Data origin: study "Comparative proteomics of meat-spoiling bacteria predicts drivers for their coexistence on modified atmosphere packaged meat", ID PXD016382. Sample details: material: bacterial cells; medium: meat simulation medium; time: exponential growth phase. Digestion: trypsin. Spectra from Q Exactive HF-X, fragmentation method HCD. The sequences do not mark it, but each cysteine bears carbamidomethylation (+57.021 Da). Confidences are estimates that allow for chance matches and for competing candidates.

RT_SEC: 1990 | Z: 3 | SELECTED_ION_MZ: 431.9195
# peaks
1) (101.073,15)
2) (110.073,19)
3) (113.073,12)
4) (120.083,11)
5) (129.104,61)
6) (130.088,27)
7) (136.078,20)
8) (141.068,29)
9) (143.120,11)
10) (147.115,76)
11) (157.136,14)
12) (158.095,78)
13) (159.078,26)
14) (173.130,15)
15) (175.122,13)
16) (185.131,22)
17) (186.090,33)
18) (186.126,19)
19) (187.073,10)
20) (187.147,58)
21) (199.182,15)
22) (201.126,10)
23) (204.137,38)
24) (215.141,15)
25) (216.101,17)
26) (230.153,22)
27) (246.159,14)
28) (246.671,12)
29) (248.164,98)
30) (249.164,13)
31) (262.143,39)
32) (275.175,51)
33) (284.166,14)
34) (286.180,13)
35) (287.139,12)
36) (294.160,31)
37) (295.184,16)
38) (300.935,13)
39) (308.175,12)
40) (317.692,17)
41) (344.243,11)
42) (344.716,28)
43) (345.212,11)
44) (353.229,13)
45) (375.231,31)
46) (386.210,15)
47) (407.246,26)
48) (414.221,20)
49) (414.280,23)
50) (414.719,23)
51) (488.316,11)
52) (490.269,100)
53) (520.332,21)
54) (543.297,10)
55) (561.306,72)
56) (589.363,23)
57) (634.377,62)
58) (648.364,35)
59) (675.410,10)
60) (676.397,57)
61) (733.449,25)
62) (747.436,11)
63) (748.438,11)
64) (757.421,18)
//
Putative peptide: VGHIINVASQAGK (99%)
Elemental formula: C56H96N18O17
Calculated mass: 1292.7201 Da
Mass error: +12.8 ppm
Bonds covered: 9 of 12
Source protein: SDR family oxidoreductase (RAK27_05815, A0AAW9K353)
Organism: Carnobacterium maltaromaticum
Neutral mass: 1292.737 Da
Residues whose order the peaks leave open: V1-H3, S9-Q10
Ions assigned: imm Q = 101.073, imm H = 110.073, a_2 = 129.104, y_1-17 = 130.088, y_1 = 147.115, y_2-18 = 186.126, y_2 = 204.137, y_3 = 275.175, int(ASQ) = 287.139, b_3 = 294.160, int(GHI) = 308.175, b_6(2+) = 317.692, y_4-17 = 386.210, b_4 = 407.246, y_5 = 490.269, b_5 = 520.332, y_6-18 = 543.297, y_6 = 561.306, b_6 = 634.377, b_7 = 733.449